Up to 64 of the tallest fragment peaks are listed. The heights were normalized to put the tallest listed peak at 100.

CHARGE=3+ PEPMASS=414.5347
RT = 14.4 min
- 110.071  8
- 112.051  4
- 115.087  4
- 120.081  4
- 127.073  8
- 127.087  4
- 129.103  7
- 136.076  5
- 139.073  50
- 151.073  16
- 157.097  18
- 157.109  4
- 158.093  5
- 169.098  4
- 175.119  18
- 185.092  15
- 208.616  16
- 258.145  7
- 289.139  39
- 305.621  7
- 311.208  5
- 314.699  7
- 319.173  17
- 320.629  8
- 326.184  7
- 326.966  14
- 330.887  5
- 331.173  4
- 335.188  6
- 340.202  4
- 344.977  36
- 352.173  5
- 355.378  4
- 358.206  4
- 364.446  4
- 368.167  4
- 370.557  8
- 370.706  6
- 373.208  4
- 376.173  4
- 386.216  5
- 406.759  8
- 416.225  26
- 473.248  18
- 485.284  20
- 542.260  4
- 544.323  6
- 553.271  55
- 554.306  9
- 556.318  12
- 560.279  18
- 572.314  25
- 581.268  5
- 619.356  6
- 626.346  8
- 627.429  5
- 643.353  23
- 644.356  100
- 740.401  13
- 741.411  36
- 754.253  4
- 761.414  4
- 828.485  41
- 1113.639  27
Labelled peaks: [(553.27, "a5"), (416.23, "y4"), (473.25, "y5"), (175.12, "y1"), (560.28, "y6"), (319.17, "y3"), (208.62, "y4++"), (581.27, "b5"), (158.09, "y1-NH3"), (136.08, "immonium Y"), (331.17, "b3"), (157.11, "y1-H2O"), (376.17, "b7-H2O++")]
Peptide call: SSRSYTSGPGSR
ID confidence: very strong, 99%
Modified residues: none; Elemental formula: C49H80N18O20; Calculated monoisotopic mass: 1240.5796 Da; Mass error: +2.1 ppm; Matched intensity: 22%; Bonds covered: 7 of 11; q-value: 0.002; Species: Homo sapiens; Order taken from the database: S1-R3, S4-Y5, G10-S11

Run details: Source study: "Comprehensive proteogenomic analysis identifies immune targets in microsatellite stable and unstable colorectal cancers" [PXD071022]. Origin (species): Homo sapiens. The sample: material: primary tumor tissue (colon); clinical group: colorectal adenocarcinoma; extract: HLA class I peptides (W6/32 immunoprecipitation). No digest: the peptides were measured without adding a protease. Acquisition instrument: Orbitrap Ascend.